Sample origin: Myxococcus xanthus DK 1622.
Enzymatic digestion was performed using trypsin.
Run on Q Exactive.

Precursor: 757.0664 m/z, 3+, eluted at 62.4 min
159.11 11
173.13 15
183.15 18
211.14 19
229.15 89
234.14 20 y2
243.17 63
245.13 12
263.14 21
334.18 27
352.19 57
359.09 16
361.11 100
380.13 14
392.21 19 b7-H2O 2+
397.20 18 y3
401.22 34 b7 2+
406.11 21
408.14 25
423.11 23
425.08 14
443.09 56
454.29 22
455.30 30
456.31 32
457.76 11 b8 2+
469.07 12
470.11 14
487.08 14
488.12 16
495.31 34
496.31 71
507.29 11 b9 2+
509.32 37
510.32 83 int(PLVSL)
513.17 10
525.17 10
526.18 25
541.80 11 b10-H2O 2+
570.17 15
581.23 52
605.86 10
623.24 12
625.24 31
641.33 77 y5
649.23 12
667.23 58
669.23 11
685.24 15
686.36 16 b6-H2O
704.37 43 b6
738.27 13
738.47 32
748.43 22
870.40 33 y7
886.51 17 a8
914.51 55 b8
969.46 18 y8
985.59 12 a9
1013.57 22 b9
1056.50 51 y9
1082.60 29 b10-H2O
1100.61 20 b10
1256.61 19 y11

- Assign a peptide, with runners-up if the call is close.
  GRFELTPLVSLSVNDPFYSK
Confidence: 99%

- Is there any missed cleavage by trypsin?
  Count: 1. Location: after R2.

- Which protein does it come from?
  Outer membrane beta-barrel domain-containing protein (MXAN_2539, Q1D9B5), residues 94 to 113.

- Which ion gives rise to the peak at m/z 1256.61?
  m/z 1256.61 represents y11, namely the last 11 residues (SLSVNDPFYSK), charge 1+.